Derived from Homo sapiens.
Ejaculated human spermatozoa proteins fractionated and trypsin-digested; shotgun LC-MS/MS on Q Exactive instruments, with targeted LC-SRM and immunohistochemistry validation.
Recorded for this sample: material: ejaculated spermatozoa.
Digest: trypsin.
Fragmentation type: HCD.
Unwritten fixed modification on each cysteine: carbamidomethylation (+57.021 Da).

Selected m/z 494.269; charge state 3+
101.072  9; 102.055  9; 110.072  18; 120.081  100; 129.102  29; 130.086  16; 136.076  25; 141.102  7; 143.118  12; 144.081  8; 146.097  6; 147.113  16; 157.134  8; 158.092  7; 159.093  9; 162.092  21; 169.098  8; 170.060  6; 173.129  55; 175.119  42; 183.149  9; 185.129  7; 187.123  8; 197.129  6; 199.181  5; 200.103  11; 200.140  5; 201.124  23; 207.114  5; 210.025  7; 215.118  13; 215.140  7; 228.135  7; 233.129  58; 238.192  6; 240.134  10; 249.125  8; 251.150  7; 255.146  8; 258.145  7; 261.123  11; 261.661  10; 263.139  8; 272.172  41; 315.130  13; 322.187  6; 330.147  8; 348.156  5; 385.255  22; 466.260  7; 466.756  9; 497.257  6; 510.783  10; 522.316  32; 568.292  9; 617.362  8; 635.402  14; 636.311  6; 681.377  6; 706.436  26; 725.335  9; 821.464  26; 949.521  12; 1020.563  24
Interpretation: (+42.01)-AFSIAQDALHIPR (confidence 99%)
Backbone bonds with an ion: 11 of 12
Protein match: Calmin (CLMN, Q96JQ2)
Position in protein: 250-262
Protein's organism: Homo sapiens
Residues whose order the peaks leave open: A1-F2
Interpreted peaks:
101.072  9 imm(Q); 102.055  9 n/a; 110.072  18 imm(H); 120.081  100 imm(F); 129.102  29 n/a; 130.086  16 n/a; 136.076  25 n/a; 141.102  7 n/a; 143.118  12 n/a; 144.081  8 n/a; 146.097  6 n/a; 147.113  16 n/a; 157.134  8 internal IA-CO; 158.092  7 y1-NH3; 159.093  9 n/a; 162.092  21 n/a; 169.098  8 n/a; 170.060  6 n/a; 173.129  55 internal SI-CO; 175.119  42 y1; 183.149  9 n/a; 185.129  7 internal IA; 187.123  8 n/a; 197.129  6 n/a; 199.181  5 n/a; 200.103  11 internal AQ; 200.140  5 n/a; 201.124  23 internal SI; 207.114  5 n/a; 210.025  7 n/a; 215.118  13 n/a; 215.140  7 n/a; 228.135  7 n/a; 233.129  58 a2; 238.192  6 n/a; 240.134  10 n/a; 249.125  8 n/a; 251.150  7 internal LH; 255.146  8 y2-NH3; 258.145  7 n/a; 261.123  11 b2; 261.661  10 y4 2+; 263.139  8 n/a; 272.172  41 y2; 315.130  13 internal AQD; 322.187  6 internal ALH; 330.147  8 b3-H2O; 348.156  5 b3; 385.255  22 y3; 466.260  7 y8-H2O 2+; 466.756  9 y8-NH3 2+; 497.257  6 n/a; 510.783  10 y9 2+; 522.316  32 y4; 568.292  9 n/a; 617.362  8 n/a; 635.402  14 y5; 636.311  6 n/a; 681.377  6 n/a; 706.436  26 y6; 725.335  9 n/a; 821.464  26 y7; 949.521  12 y8; 1020.563  24 y9